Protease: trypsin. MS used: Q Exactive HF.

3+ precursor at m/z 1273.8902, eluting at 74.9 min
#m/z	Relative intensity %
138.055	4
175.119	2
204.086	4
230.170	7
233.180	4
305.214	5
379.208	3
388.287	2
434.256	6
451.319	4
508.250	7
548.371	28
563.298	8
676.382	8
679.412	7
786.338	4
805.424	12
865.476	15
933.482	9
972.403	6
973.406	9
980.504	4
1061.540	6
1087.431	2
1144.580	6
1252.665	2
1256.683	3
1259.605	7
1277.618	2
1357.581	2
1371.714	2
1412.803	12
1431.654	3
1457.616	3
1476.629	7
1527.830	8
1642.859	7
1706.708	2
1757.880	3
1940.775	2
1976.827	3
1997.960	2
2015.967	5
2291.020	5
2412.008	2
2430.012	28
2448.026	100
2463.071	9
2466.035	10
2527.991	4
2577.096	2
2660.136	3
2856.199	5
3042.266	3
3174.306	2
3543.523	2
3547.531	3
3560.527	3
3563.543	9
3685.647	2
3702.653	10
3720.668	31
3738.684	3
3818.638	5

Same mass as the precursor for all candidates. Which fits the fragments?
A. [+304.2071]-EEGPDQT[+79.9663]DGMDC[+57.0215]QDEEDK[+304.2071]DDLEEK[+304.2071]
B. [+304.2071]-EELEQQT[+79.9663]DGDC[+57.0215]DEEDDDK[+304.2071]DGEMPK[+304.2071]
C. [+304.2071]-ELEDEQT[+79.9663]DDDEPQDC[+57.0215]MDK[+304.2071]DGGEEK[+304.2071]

B

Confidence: 0.99
Assigned peaks:
* 305.214 = cleaved tag
* 434.256 = b1
* 451.319 = y1
* 548.371 = y2
* 563.298 = b2
* 676.382 = b3
* 679.412 = y3
* 805.424 = b4
* 865.476 = y5
* 933.482 = b5
* 980.504 = y6
* 1061.540 = b6
* 1144.580 = b7-H3PO4
* 1259.605 = b8-H3PO4
* 1357.581 = b8
* 1412.803 = y7
* 1431.654 = b10-H3PO4
* 1457.616 = b20-H3PO4++
* 1527.830 = y8
* 1642.859 = y9
* 1706.708 = b12-H3PO4
* 1757.880 = y10
* 1997.960 = y12-H2O
* 2015.967 = y12
* 2291.020 = y14
* 2463.071 = y16
* 3174.306 = b22-H3PO4